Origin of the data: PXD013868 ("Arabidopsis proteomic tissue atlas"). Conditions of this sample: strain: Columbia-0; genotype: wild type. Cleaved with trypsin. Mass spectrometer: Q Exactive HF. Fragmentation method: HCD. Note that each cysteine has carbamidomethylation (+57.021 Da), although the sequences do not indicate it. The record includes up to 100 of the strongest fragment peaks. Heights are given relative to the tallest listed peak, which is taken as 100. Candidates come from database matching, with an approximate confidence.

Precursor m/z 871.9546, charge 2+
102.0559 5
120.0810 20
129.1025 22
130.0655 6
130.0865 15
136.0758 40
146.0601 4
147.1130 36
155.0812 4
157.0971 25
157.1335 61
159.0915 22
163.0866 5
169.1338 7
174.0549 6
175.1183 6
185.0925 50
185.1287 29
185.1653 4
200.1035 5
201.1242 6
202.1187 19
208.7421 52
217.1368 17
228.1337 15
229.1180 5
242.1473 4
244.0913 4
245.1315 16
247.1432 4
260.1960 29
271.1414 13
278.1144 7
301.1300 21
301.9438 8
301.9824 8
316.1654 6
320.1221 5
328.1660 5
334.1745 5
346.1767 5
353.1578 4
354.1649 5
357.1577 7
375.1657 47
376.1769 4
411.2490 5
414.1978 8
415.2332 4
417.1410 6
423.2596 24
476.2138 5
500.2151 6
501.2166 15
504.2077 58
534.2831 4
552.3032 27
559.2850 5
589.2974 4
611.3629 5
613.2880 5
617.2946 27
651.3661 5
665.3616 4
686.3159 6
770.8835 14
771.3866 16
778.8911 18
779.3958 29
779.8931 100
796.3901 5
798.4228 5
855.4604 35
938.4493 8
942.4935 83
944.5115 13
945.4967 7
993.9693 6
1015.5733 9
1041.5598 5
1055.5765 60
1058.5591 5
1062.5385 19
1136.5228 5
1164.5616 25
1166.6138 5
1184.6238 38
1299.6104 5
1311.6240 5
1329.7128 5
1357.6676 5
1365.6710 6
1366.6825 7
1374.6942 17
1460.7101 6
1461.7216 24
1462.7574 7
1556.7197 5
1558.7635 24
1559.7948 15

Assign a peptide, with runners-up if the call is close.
{"AIPSW[Trp->Kynurenin]ELSGFVEYIK": "90%"}

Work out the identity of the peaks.
102.0559 (imm(E)); 120.0810 (imm(F)); 129.1025 (y1-H2O); 130.0865 (y1-NH3); 136.0758 (imm(Y)); 147.1130 (y1); 157.0971 (internal-PS-CO); 157.1335 (a2); 159.0915 (imm(W)); 185.0925 (internal-PS); 185.1287 (b2); 201.1242 (internal-LS); 229.1180 (internal-VE); 247.1432 (internal-FV); 260.1960 (y2); 278.1144 (internal-SW[Trp->Kynurenin]); 320.1221 (internal-W[Trp->Kynurenin]E); 357.1577 (internal-PSW[Trp->Kynurenin]-H2O); 375.1657 (internal-PSW[Trp->Kynurenin]); 423.2596 (y3); 504.2077 (internal-PSW[Trp->Kynurenin]E); 552.3032 (y4); 559.2850 (b5); 617.2946 (internal-PSW[Trp->Kynurenin]EL); 651.3661 (y5); 770.8835 (y13-H2O²⁺); 771.3866 (y13-NH3²⁺); 779.8931 (y13²⁺); 855.4604 (y7); 942.4935 (y8); 1055.5765 (y9); 1166.6138 (y10-H2O); 1184.6238 (y10); 1357.6676 (y11-NH3); 1374.6942 (y11); 1461.7216 (y12); 1558.7635 (y13)

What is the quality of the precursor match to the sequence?
By calculation the m/z is 871.9536, which means an error of +1.1 ppm.

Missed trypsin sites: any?
No, none.

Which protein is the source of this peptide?
BIIDXI-like protein At5g11420 (At5g11420, Q9LYE7), residues 52 to 66; it is shared, with other genes numbering 1.